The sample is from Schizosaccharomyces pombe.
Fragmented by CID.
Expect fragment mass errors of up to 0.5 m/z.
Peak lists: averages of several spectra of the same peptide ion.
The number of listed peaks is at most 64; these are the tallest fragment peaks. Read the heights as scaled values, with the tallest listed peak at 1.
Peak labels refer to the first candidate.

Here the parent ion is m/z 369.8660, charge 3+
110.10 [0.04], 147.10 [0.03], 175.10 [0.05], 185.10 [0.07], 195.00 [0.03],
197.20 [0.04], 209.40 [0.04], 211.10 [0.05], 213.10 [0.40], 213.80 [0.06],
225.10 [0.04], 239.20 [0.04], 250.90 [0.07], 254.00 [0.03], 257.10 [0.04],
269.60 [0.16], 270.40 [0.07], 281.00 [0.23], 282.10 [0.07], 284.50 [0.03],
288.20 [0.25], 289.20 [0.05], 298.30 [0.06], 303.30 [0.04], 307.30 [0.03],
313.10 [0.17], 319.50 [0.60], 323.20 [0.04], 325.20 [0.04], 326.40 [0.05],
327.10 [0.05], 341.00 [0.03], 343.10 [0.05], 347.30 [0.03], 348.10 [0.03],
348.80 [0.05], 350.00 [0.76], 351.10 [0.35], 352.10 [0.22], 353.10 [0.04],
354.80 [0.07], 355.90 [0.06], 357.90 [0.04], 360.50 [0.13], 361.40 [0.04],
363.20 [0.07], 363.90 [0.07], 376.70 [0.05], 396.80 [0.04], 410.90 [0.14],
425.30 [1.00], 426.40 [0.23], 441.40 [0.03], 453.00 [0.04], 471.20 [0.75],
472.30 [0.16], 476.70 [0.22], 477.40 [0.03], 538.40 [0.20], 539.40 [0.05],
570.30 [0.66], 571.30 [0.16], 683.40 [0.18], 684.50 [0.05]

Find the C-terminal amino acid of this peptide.
Lysine (K).

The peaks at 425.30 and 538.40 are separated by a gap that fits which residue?
The peaks are 113.10 apart, matching leucine or isoleucine (L/I) with residue mass 113.08.

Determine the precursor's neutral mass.
1106.576 Da = 3 × (m/z − 1.00728).

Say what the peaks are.
147.10 [y1], 213.10 [y3(2+)], 269.60 [y4(2+)], 319.50 [y5(2+)], 425.30 [y3], 426.40 [y3 isotope], 471.20 [b4], 472.30 [b4 isotope], 538.40 [y4], 539.40 [y4 isotope], 570.30 [b5], 571.30 [b5 isotope], 683.40 [b6], 684.50 [b6 isotope]

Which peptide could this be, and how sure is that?
NGWLVLYDK
How sure: good, 85%
Alternatives: anything else (speculative, 15%)

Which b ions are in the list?
b4, b5 and b6.

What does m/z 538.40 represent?
m/z 538.40 is labelled y4, which refers to the last 4 residues (LYDK), charge 1+.

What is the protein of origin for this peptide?
UBP9-binding protein bun62 (bun62, Q10437), residues 263 to 271.

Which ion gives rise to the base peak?
m/z 425.30 = y3; the last 3 residues (YDK), charge 1+.